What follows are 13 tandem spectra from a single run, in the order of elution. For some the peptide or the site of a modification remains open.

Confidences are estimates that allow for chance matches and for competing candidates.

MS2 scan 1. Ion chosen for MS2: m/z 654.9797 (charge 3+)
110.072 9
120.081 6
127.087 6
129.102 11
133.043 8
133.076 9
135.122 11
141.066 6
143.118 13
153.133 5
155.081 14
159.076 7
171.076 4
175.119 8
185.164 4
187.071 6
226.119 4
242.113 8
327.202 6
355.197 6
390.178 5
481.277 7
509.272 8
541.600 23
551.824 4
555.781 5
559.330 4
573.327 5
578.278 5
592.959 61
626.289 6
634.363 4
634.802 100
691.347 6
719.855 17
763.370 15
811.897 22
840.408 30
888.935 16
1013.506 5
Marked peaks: y1 at 175.119; y12(2+) at 578.278; y13(2+) at 634.802; y14(2+) at 691.347; y15(2+) at 719.855; y16(2+) at 763.370; y17(2+) at 811.897; y18(2+) at 840.408; y19(2+) at 888.935; y19(3+) at 592.959; b2 at 187.071; y13-NH3(2+) at 626.289; a2 at 159.076; PG-CO internal at 127.087; PG internal at 155.081; P[Oxidation]G internal at 171.076; GPS internal at 242.113; PSGL internal at 355.197; PGPSGL internal at 509.272
Candidate: GEPGPSGLP[Oxidation]GPP[Oxidation]GERGGP[Oxidation]GSR - 35%

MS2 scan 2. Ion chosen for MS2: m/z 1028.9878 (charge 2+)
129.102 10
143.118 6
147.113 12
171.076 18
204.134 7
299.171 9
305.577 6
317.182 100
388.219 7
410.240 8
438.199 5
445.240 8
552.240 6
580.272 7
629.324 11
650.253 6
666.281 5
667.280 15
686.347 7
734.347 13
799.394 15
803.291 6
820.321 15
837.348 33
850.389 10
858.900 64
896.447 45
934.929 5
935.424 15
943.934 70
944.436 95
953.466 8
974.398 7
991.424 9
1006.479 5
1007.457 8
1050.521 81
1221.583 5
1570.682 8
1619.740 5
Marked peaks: y1 at 147.113; y2 at 204.134; y3 at 317.182; y4 at 388.219; y5 at 445.240; y7 at 629.324; y8 at 686.347; y9 at 799.394; y10 at 896.447; y11 at 953.466; y12 at 1050.521; y14 at 1221.583; y18 at 1619.740; y19(2+) at 858.900; y21(2+) at 943.934; b11 at 1007.457; y1-H2O at 129.102; y3-H2O at 299.171; y19-NH3(2+) at 850.389; y21-H2O(2+) at 934.929; y21-NH3(2+) at 935.424; a2 at 143.118; P[Oxidation]G internal at 171.076; P[Oxidation]GPP[Oxidation]G internal at 438.199; P[Oxidation]GPP[Oxidation]GN internal at 552.240; y21(2+) 13C at 944.436
Candidate: GLP[Oxidation]GPP[Oxidation]GNNGNPGPP[Oxidation]GPSGAP[Oxidation]GK - 70%

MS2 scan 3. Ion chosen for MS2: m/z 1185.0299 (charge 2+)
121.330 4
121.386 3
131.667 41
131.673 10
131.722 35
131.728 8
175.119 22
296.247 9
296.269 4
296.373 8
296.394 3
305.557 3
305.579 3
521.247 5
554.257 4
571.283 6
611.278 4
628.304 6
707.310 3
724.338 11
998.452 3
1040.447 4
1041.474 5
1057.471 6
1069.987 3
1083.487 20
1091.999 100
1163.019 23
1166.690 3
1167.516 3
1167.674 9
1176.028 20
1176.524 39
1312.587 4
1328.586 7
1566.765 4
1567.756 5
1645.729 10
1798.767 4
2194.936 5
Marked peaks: y1 at 175.119; y5 at 571.283; y6 at 628.304; y10 at 1057.471; y13 at 1328.586; y16 at 1645.729; y22(2+) at 1091.999; b8 at 724.338; b11 at 1041.474; b14 at 1312.587; b19 at 1798.767; b23 at 2194.936; y5-NH3 at 554.257; y6-NH3 at 611.278; y10-NH3 at 1040.447; y20-NH3(2+) at 998.452; y22-NH3(2+) at 1083.487; b8-NH3 at 707.310; parent-H2O(2+) at 1176.028; parent-NH3(2+) at 1176.524
Candidate: GEP[Oxidation]GPGGRP[Oxidation]GFP[Oxidation]GTP[Oxidation]GMQGPP[Oxidation]GER - 15%; or GEPGP[Oxidation]GGRP[Oxidation]GFP[Oxidation]GTP[Oxidation]GMQGPP[Oxidation]GER - 15%

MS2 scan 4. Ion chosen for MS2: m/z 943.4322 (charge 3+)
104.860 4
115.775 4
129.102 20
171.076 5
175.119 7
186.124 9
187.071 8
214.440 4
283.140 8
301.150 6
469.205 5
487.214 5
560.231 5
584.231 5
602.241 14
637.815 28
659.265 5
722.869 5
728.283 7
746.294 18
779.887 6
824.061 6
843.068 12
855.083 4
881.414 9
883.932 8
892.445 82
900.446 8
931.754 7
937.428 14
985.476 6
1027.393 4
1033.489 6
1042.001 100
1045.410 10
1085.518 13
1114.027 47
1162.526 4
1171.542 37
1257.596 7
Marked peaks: y1 at 175.119; y13(2+) at 637.815; y15(2+) at 722.869; y16(2+) at 779.887; y19(2+) at 892.445; y21(2+) at 985.476; y22(2+) at 1042.001; y23(2+) at 1085.518; y24(2+) at 1114.027; y25(2+) at 1171.542; y27(3+) at 843.068; y28(3+) at 881.414; b2 at 187.071; b5 at 487.214; b6 at 602.241; b7 at 659.265; b8 at 746.294; b11 at 1045.410; y13-NH3 at 1257.596; y19-NH3(2+) at 883.932; y22-NH3(2+) at 1033.489; y25-H2O(2+) at 1162.526; b5-H2O at 469.205; b6-H2O at 584.231; b8-H2O at 728.283; b11-H2O at 1027.393; parent-H2O(3+) at 937.428; P[Oxidation]G internal at 171.076; GK internal at 186.124; DGK internal at 301.150
Candidate: GEDGKDGSP[Oxidation]GEPGANGLP[Oxidation]GAAGERGPSGFR - 35%

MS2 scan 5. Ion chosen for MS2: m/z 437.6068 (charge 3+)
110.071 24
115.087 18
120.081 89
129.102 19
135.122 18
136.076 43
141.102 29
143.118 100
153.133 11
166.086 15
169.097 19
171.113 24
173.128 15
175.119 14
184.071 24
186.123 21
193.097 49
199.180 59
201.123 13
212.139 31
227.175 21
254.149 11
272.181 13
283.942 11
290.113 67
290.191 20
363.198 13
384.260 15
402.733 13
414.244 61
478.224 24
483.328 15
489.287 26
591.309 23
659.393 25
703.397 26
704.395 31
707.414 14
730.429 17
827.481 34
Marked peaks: y1 at 175.119; y7 at 730.429; y8 at 827.481; y8(2+) at 414.244; b2 at 227.175; b4 at 483.328; a2 at 199.180
Candidate: IIKQPGASLARR isolated at M+1 - 65%

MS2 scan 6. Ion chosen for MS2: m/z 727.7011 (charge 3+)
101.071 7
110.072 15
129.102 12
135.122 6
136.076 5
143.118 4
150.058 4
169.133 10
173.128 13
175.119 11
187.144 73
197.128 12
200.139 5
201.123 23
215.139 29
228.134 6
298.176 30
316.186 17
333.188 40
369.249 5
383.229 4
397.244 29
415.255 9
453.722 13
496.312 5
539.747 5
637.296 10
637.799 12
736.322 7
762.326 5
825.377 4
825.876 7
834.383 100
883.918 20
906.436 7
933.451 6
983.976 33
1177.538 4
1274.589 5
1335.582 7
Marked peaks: y1 at 175.119; y3 at 333.188; y9 at 906.436; y9(2+) at 453.722; y11(2+) at 539.747; y14(2+) at 736.322; y16(2+) at 834.383; y17(2+) at 883.918; y18(2+) at 933.451; y19(2+) at 983.976; b2 at 215.139; b3 at 316.186; b4 at 415.255; y16-H2O(2+) at 825.377; y16-NH3(2+) at 825.876; b2-H2O at 197.128; b3-H2O at 298.176; b4-H2O at 397.244; b5-H2O at 496.312; a2 at 187.144; TV-CO internal at 173.128; TV internal at 201.123; imm. Y at 136.076
Candidate: TITVVPVYTEGDGGRTSDTGR - 90%

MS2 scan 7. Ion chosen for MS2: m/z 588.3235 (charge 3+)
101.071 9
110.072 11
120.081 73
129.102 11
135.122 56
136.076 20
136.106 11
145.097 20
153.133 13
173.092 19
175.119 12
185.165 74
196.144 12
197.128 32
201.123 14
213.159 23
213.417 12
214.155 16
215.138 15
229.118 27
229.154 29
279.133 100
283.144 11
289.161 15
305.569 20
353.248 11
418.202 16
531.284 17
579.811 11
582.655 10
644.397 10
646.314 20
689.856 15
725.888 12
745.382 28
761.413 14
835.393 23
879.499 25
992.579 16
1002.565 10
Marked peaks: y1 at 153.133; y3 at 353.248; y9 at 1002.565; y12(2+) at 689.856; b2 at 213.159; y1-H2O at 135.122; y1-NH3 at 136.106; a2 at 185.165; imm. H at 110.072; imm. F at 120.081
Candidate: VITAFNDGLNHLDSLK[Label:13C(6)] - 70%

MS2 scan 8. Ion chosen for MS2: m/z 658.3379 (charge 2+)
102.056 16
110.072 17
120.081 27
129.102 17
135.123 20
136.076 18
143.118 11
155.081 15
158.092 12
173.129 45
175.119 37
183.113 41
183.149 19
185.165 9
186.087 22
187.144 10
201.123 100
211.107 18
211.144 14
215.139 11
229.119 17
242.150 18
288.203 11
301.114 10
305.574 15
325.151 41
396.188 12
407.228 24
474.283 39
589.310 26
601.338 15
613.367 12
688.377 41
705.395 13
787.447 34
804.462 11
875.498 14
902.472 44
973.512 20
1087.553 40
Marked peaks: y1 at 175.119; y2 at 288.203; y3 at 474.283; y4 at 589.310; y5 at 688.377; y6 at 787.447; y7 at 902.472; y8 at 973.512; y9 at 1087.553; b2 at 229.119; y1-NH3 at 158.092; b2-H2O at 211.107; b3-H2O at 325.151; b4-H2O at 396.188; a1 at 102.056; a2 at 201.123; NA internal at 186.087; NAD internal at 301.114
Candidate: EVNADVVDWIR - 99%

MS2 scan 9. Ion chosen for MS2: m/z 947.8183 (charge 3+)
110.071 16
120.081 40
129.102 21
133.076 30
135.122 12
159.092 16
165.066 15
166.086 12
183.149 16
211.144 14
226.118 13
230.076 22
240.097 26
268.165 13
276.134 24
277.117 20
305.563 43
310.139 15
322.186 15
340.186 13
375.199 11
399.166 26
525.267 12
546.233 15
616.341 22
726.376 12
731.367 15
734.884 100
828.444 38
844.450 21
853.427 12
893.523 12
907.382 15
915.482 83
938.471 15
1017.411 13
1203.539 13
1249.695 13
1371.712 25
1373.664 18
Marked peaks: y3 at 375.199; y5 at 616.341; y6 at 731.367; y7 at 844.450; y12 at 1371.712; y13(2+) at 734.884; b8 at 828.444; b12 at 1373.664; y1-H2O at 129.102; y13-NH3(2+) at 726.376; PPD internal at 310.139; PWD internal at 399.166; PWDF internal at 546.233; imm. F at 120.081; imm. W at 159.092
Candidate: SDLGLDKVPWDFPPDTTLLDLQNNK - 90%

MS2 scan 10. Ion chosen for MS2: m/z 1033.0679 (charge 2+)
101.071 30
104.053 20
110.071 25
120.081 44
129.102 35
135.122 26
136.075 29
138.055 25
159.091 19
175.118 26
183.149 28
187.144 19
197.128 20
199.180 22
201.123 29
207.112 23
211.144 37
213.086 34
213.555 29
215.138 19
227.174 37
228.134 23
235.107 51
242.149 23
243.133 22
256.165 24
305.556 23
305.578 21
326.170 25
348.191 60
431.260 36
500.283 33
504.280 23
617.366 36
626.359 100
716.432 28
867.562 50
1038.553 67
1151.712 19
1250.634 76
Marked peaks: y6 at 626.359; y10 at 1038.553; y12 at 1250.634; b2 at 235.107; b3 at 348.191; b6 at 617.366; b7 at 716.432; y1-H2O at 135.122; b5-H2O at 500.283; a2 at 207.112; GVV internal at 256.165; imm. F at 120.081
Candidate: SFLIGVVVPDPDSLPSFAAK[Label:13C(6)] - 90%

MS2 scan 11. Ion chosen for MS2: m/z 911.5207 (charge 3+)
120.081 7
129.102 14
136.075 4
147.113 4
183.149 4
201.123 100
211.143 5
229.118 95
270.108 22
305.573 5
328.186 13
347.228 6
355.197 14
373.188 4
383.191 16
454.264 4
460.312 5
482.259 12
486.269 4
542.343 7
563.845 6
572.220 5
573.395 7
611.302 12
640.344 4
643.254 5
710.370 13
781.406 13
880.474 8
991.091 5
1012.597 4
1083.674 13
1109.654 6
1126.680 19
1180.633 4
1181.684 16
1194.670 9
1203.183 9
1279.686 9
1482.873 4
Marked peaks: y1 at 147.113; y3 at 347.228; y4 at 460.312; y5 at 573.395; y10 at 1126.680; y10(2+) at 563.845; y23(2+) at 1203.183; b2 at 229.118; b3 at 328.186; b5 at 482.259; b7 at 710.370; y1-H2O at 129.102; y9-NH3 at 1012.597; y10-NH3 at 1109.654; y23-NH3(2+) at 1194.670; a2 at 201.123; a5 at 454.264; PGD internal at 270.108; PGDI internal at 383.191; PGDIVE internal at 611.302
Candidate: DIVPGDIVEVAVGDKVPADIR[Deamidated]ILSIK - 40%

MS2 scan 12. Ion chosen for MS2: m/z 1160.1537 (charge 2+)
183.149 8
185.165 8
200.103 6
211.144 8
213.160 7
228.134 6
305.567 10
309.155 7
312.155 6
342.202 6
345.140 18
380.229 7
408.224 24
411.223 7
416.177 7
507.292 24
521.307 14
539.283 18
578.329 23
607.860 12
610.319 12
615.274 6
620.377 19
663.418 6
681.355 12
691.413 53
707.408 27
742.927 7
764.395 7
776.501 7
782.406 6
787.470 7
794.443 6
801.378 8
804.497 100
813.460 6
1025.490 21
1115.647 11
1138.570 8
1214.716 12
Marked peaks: b2 at 211.144; b5 at 521.307; b6 at 620.377; b7 at 691.413; b8 at 804.497; b11 at 1115.647; b12 at 1214.716; b8-NH3 at 787.470; a2 at 183.149; a7 at 663.418; a8 at 776.501; LV-CO internal at 185.165; QA internal at 200.103; LV internal at 213.160; VQ internal at 228.134; PPN internal at 309.155; PDV internal at 312.155; DIL internal at 342.202; TGAD internal at 345.140; PPNV internal at 408.224; PDVV internal at 411.223; PPNVV internal at 507.292; PDVVQ internal at 539.283; PPNVVA internal at 578.329; PDVVQA internal at 610.319
Candidate: LPPNVVAIPDVVQAATGADILVF - 90%

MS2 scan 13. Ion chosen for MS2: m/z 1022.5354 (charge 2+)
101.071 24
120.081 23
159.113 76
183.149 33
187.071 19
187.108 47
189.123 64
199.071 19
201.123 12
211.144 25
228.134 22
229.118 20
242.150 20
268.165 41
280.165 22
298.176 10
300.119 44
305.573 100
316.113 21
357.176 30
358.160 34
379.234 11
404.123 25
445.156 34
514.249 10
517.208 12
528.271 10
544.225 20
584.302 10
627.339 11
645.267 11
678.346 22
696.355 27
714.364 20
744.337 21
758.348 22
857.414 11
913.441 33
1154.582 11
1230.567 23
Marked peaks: y2 at 189.123; b5 at 528.271; b7 at 714.364; b12 at 1230.567; b2-H2O at 199.071; b3-H2O at 300.119; b7-H2O at 696.355; imm. Q at 101.071
Candidate: DTTPLSVLC[Carbamidomethyl]GADIQVVSVGI - 60%

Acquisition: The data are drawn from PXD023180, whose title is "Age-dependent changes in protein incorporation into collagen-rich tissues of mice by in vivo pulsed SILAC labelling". Sample origin: Mus musculus. Conditions of this sample: treatment: pulsed SILAC heavy lysine diet. Protein cleavage by trypsin. Peptide fragmentation: HCD.